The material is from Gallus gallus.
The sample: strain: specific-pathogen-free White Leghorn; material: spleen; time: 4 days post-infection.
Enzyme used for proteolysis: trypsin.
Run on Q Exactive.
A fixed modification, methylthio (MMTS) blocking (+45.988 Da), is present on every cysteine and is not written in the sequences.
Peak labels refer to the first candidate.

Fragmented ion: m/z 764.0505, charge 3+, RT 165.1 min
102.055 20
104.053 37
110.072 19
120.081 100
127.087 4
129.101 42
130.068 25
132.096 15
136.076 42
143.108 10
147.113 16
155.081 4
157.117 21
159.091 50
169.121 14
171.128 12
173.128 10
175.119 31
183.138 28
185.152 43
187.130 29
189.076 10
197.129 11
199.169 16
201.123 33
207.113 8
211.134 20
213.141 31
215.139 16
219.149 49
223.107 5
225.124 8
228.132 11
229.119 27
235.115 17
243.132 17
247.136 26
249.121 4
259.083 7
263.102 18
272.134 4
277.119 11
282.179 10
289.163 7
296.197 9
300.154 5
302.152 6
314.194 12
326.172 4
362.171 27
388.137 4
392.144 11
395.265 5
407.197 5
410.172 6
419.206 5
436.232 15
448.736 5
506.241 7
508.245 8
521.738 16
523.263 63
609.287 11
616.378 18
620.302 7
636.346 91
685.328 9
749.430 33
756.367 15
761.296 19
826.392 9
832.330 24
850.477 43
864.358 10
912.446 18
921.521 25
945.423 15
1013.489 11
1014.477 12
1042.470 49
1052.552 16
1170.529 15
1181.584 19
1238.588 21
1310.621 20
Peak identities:
175.119 y1
289.163 y2
436.232 y3
523.263 y4
636.346 y5
749.430 y6
850.477 y7
921.521 y8
1052.552 y9
1181.584 y10
1310.621 y11
362.171 b3
1238.588 b10
685.328 b11^2
272.134 y2-NH3
419.206 y3-NH3
506.241 y4-NH3
1013.489 y17-H2O^2
219.149 a2
392.144 int DFE
410.172 int FDF
102.055 immonium E
104.053 immonium M
120.081 immonium F
Likeliest peptide: VFDFELTKEEMATILSFNR
Probability: 50%
Other contenders: VFDFELTKEEMATLLSFNR (confidence 50%)
The sequence fits with Ile and with Leu.
Measured neutral mass: 2289.130 Da